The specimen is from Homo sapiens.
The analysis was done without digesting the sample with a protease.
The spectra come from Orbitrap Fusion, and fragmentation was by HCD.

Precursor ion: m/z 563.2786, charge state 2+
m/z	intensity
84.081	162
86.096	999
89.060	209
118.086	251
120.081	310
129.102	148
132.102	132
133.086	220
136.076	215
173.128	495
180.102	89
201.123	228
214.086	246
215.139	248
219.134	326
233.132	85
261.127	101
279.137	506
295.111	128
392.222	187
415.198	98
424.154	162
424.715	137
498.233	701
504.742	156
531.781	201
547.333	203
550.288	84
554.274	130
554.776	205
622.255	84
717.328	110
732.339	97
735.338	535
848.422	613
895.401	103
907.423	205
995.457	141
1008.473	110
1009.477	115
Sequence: SILDM[Oxidation]SPFTV (probable, 90%)
Modifications: oxidation on M5 | Calculated mass: 1124.5424 Da | Precursor mass error: +0.3 ppm | Intensity explained: 34% | Cleavages seen: 4 of 9 | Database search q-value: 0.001 | From protein: H(+)/Cl(-) exchange transporter 3 (CLCN3, P51790) | Position in protein: 753-762 | Taxon: Homo sapiens | Order taken from the database: S1-I2, L3-M5, S6-F8
Peaks accounted for:
86.096,L/I immonium
118.086,y1
120.081,F immonium
173.128,a2
201.123,b2
219.134,y2
550.288,y5
554.274,precursor-H2O(2+)
907.423,b8
1008.473,b9
1009.477,b9 iso1